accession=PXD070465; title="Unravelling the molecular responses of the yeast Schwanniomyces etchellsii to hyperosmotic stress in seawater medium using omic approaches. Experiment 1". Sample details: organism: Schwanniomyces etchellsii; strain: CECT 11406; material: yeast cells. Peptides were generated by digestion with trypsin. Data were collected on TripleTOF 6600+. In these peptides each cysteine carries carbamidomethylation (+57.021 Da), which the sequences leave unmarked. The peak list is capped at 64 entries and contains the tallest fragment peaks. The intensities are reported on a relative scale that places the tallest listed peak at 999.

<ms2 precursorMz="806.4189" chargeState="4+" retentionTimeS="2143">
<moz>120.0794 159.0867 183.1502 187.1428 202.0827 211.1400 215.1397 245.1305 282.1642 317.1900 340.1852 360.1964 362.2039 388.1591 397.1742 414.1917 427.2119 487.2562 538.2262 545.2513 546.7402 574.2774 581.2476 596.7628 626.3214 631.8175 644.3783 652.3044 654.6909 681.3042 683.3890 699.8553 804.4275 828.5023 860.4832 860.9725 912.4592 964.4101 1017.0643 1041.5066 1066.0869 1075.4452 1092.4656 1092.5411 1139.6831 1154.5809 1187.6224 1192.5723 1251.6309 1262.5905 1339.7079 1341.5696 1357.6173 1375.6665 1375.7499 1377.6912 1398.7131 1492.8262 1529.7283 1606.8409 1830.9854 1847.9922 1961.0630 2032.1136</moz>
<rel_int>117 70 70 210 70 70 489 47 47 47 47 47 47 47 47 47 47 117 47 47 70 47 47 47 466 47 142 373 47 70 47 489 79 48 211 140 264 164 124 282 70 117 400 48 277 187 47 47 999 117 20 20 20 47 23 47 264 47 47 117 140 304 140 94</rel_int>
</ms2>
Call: SNWDKFADQVAIQLNDTHPTLAIVELQR - 0.99
Matched intensity: 33% | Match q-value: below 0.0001 | Observed mass: 3221.646 Da | Order not fixed by the main ion series: S1-N2, D4-A7, D16-H18, P19-L21, A22-I23, E25-R28
Peak labels: [(120.08, "immonium F"), (202.08, "b2"), (388.16, "b3"), (538.23, "b9-NH3^2"), (546.74, "b9^2"), (644.38, "y5"), (828.50, "y7"), (860.48, "y15^2"), (964.41, "b8"), (1066.09, "y19^2"), (1075.45, "b9-NH3"), (1092.47, "b9"), (1139.68, "y10"), (1187.62, "y21^2"), (1262.59, "b11"), (1339.71, "b24^2"), (1375.67, "b12"), (1492.83, "y13"), (1606.84, "y14"), (1830.99, "y16-NH3"), (1847.99, "y16"), (1961.06, "y17"), (2032.11, "y18")]
Further peaks fit a co-eluting peptide: TIFPIEFIYEGQR, 2+, precursor 806.92. Ions: b2 215.14, y3 360.20, b3 362.20, y5 652.30, y7 912.46, y9 1154.58, y10 1251.63